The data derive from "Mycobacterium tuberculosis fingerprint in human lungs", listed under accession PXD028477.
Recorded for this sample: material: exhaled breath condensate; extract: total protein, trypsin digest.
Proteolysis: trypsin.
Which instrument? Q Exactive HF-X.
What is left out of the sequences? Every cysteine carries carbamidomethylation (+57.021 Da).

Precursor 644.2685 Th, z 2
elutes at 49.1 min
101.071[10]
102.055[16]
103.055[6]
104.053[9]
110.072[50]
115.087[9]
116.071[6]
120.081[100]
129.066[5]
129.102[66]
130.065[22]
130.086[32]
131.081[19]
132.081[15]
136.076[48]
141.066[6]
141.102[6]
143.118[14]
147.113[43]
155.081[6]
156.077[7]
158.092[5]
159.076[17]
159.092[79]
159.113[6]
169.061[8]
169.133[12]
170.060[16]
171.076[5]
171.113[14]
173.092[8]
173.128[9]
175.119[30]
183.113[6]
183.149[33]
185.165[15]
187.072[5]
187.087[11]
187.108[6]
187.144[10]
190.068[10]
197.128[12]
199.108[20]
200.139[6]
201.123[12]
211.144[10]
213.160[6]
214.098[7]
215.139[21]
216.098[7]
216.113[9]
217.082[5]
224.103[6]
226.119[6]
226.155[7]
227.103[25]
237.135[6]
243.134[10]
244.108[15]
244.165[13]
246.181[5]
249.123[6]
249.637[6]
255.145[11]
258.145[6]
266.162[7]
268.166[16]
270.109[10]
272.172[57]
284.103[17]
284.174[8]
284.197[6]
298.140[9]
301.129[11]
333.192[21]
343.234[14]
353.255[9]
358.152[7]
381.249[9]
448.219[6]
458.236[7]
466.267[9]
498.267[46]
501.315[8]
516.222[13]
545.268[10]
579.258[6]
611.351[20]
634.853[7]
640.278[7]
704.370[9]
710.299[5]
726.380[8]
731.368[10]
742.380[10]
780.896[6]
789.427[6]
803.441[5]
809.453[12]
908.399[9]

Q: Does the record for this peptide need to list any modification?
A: No, none.

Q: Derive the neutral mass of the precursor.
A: Applying (m/z − 1.00728) × 2 yields 1286.522 Da.

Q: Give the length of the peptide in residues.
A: It contains 9 residues.

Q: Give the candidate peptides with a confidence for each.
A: WNNYMMDWK
Confidence: 0.99

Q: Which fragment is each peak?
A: y1 (147.11), y2 (333.19), y3 (448.22), y4 (579.26), y5 (710.30), b2 (301.13), y1-H2O (129.10), y1-NH3 (130.09), b2-NH3 (284.10), imm M (104.05), imm Y (136.08), imm W (159.09)

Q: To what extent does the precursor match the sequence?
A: Error in ppm: +0.9 (calculated m/z 644.2679).

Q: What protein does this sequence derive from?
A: Cholinesterase (BCHE, P06276, Homo sapiens), residues 578 to 586.